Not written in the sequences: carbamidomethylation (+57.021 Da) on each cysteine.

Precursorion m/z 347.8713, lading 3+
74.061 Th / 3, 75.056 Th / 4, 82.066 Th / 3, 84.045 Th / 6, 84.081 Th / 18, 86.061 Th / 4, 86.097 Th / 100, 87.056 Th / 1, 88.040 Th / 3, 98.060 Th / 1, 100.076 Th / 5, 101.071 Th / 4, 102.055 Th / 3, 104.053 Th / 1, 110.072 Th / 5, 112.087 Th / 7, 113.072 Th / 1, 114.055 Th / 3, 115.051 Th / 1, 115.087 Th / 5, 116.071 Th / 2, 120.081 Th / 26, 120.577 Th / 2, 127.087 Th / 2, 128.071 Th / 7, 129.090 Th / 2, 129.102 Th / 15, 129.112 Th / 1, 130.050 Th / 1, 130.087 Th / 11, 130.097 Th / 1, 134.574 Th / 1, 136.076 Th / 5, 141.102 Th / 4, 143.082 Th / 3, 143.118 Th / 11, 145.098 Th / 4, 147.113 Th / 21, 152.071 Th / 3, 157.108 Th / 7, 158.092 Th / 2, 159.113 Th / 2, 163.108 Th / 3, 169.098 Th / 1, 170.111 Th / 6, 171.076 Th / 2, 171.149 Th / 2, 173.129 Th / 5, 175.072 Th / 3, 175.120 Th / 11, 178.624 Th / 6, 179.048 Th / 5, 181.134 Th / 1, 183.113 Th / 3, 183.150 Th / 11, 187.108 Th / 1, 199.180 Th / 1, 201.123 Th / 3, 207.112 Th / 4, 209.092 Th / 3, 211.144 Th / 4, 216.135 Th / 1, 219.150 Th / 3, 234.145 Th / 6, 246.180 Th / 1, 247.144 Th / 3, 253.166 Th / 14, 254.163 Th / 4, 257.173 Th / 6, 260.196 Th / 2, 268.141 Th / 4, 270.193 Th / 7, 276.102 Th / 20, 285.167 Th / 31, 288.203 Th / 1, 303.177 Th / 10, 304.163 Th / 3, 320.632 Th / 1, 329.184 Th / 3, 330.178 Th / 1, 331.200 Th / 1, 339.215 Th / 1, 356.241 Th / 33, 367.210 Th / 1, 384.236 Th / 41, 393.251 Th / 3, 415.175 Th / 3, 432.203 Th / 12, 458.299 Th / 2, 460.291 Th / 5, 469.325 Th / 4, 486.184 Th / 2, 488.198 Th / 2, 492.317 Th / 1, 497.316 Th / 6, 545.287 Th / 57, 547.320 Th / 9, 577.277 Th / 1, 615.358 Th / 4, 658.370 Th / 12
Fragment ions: 179.048 [y1 +C] | 276.102 [y2 +P] | 432.203 [y3 +R] | 545.287 [y4 +I] | 658.370 [y5 +L] | 285.167 [b2 +RQ] | 384.236 [b3 +V] | 497.316 [b4 +L] | 415.175 [y3-NH3] | 268.141 [b2-NH3] | 134.574 [b2-NH3++] | 367.210 [b3-NH3] | 129.112 [a1] | 257.173 [a2] | 356.241 [a3] | 469.325 [a4] | 254.163 [int(RP)] | 270.193 [int(IR)] | 84.045 [imm(Q-NH3)] | 86.097 [imm(L/I)] | 101.071 [imm(Q)] | 112.087 [imm(R-NH3)]
Candidate: RQVLIRPC
Confidence: 99%
Modified residues: only the fixed ones | Share of listed intensity explained: 51% | Bond coverage: 6 of 7 | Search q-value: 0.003 | Protein match: Small ribosomal subunit protein uS8 (Rps15a, P62245) | Protein positions: 23-30 | Protein's organism: Mus musculus | Precursor neutral mass: 1040.592 Da | Cleavage: one end was not made by the enzyme | Residues the ladder does not order: R1-Q2

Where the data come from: Derived from Mus musculus. Sample details: material: inferior vena cava tissue; time: postoperative day 7. Digestion protease: trypsin. Mass spectrometer: Q Exactive HF.